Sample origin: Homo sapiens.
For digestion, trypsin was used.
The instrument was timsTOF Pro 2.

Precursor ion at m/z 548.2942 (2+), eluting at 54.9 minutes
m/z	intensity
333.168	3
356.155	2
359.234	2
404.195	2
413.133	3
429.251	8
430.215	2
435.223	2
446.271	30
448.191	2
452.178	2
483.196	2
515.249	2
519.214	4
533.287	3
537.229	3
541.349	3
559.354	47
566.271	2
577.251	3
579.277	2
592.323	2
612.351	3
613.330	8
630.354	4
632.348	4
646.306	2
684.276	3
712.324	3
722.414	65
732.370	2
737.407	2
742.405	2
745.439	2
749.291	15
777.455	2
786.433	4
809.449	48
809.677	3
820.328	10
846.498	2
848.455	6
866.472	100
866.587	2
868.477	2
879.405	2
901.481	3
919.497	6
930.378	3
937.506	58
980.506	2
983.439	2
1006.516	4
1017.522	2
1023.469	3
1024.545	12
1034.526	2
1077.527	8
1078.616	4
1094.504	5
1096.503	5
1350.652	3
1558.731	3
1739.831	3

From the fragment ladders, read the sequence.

Precursor: m/z 548.2942; charge: 2+; neutral mass: 1094.574 Da.

y-ion ladder, read starting at the C-terminus, from H2O plus a proton (19.018):
y? 446.271: +427.253 = a gap of unknown composition
y? 559.354: +113.083 = L/I
y? 722.414: +163.060 = Y
y? 809.449: +87.035 = S
y? 866.472: +57.023 = G
y? 937.506: +71.034 = A
y? 1024.545: +87.039 = S
Gap from the last y ion to MH+: 71.04 = A

So far the sequence reads ASAGSYL[427.253], with masses in place of the unread parts. L = Leu or Ile.

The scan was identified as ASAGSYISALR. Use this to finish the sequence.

427.253: SALR, 427.254 by calculation
The whole peptide comes to 1094.572 Da, against 1094.574 measured.

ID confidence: 99%
Assigned peaks: y4 (446.271) | y5 (559.354) | y6 (722.414) | y7 (809.449) | y8 (866.472) | y9 (937.506) | y10 (1024.545) | b6 (537.229) | y5-H2O (541.349) | y8-H2O (848.455) | y9-H2O (919.497) | b5-H2O (356.155) | b6-H2O (519.214) | int. YISA (435.223)